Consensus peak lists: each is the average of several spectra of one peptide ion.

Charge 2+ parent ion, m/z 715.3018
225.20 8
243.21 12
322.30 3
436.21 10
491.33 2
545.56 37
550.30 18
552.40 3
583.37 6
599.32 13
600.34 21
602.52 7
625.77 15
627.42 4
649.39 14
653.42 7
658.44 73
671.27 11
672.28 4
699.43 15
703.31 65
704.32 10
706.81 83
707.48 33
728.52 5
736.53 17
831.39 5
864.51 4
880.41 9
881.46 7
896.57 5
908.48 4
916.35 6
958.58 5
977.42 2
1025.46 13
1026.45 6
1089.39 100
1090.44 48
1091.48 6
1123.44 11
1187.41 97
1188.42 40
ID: NKPMES[Phospho]LNNM[Oxidation]R (confidence 0.99)
Calculated mass: 1428.5891 Da | Intensity explained: 58% | Bonds covered: 6 of 10 | Residues the ladder does not order: M4-E5, S6-L7, N9-R11
Ions assigned: 225.20 (b2-H2O); 243.21 (b2); 436.21 (y3); 545.56 (y9-H3PO4²⁺ or y8²⁺); 550.30 (y4); 583.37 (b5-NH3); 600.34 (b5); 649.39 (y10-H2O²⁺); 658.44 (y10²⁺); 880.41 (b7); 896.57 (b8-H3PO4); 977.42 (b8-NH3); 1089.39 (y9-H3PO4); 1090.44 (y8); 1187.41 (y9); 1188.42 (y9 isotope)

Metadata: Sampled organism(s): Plasmodium falciparum. Fragmentation by CID. The fragment scans are low resolution (about ±0.5 m/z).